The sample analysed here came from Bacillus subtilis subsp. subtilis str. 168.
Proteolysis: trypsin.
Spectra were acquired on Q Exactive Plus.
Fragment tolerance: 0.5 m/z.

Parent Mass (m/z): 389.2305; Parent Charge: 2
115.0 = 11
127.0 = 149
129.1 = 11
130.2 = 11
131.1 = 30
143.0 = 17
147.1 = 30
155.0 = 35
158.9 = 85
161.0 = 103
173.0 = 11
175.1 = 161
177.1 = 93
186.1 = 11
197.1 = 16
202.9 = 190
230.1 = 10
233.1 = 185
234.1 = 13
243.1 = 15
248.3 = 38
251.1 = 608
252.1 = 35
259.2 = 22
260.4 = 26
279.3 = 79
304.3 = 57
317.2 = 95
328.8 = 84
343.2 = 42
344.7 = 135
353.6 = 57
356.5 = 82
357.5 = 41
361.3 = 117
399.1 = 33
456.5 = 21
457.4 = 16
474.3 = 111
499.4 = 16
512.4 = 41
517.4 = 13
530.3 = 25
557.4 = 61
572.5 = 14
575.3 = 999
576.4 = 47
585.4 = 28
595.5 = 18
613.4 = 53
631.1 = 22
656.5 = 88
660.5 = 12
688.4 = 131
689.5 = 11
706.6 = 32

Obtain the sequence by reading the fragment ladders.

Precursor m/z 389.2305 at 2+ works out to 776.446 Da neutral mass.

Starting from water plus a proton (19.018), the y series reads from the C-terminus:
y1 147.1: +128.1 = K/Q
y2 248.3: +101.2 = T
y3 361.3: +113.0 = L/I
y4 474.3: +113.0 = L/I
y5 575.3: +101.0 = T
y6 706.6: +131.3 = M
Last y ion to MH+: 70.9 = A

In the b series, reading runs from the N-terminus and begins at a proton (1.007):
b2 202.9: +201.9 = a mass that would fit A + M, or C + V, or D + S, or T + T
b3 304.3: +101.4 = T
b5 530.3: +226.0 = a mass that would fit E + P, or L/I + L/I
Delta (MH+ - H2O - last b): 229.1 = a mass that would fit D + N, or K/Q + T

The spectrum matches AMTLLTK, whose calculated mass is 776.447 Da. Telling L from I or K from Q takes more than these masses.

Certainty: 99%
Ion assignments:
147.1  y1
175.1  a2
202.9  b2
248.3  y2
304.3  b3
343.2  y3-H2O
344.7  y6-H2O^2+
361.3  y3
399.1  b4-H2O
474.3  y4
512.4  b5-H2O
530.3  b5
557.4  y5-H2O
575.3  y5
576.4  y5 M+1
613.4  b6-H2O
688.4  y6-H2O
689.5  y6-H2O M+1
706.6  y6